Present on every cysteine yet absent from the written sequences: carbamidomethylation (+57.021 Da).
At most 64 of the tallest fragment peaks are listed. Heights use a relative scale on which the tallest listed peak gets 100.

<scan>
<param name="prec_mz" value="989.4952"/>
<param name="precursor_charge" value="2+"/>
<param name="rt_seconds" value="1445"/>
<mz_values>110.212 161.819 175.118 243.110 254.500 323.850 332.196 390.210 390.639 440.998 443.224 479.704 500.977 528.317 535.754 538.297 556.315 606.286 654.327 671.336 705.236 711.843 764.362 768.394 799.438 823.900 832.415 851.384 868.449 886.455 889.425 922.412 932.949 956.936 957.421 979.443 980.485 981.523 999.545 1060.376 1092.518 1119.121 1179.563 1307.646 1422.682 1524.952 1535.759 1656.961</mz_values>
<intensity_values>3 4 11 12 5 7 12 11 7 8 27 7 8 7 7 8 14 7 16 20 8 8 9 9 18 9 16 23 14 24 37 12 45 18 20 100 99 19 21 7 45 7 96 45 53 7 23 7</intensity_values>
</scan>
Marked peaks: {"y_1+": 175.118, "internal NQ": 243.110, "y_3+": 390.210, "b_4+": 443.224, "a_5+": 528.317, "b_5-H2O+": 538.297, "b_5+": 556.315, "y_5+": 606.286, "y_13++": 654.327, "b_6+": 671.336, "y_14++": 711.843, "y_7+": 764.362, "y_15++": 768.394, "b_7+": 799.438, "y_16-NH3++": 823.900, "y_16++": 832.415, "y_8+": 851.384, "b_8-H2O+": 868.449, "b_8+": 886.455, "y_17++": 889.425, "y_9+": 922.412, "y_18++": 932.949, "y_10+": 979.443, "precursor-H2O++": 980.485, "b_9-H2O+": 981.523, "b_9+": 999.545, "y_11+": 1092.518, "y_12+": 1179.563, "y_13+": 1307.646, "y_14+": 1422.682, "y_15+": 1535.759}
Likeliest peptide: ISNQLDKSIGASSASESQR
Confidence in the match: 99%
Calculated monoisotopic mass: 1976.9763 Da
Error: -0.2 ppm
Observed mass: 1976.976 Da
Residues the ladder does not order: S13-A14, S15-E16, S17-Q18

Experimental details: Recorded for this sample: run type: standard. Fragmentation method: HCD. The peptides are synthetic standards.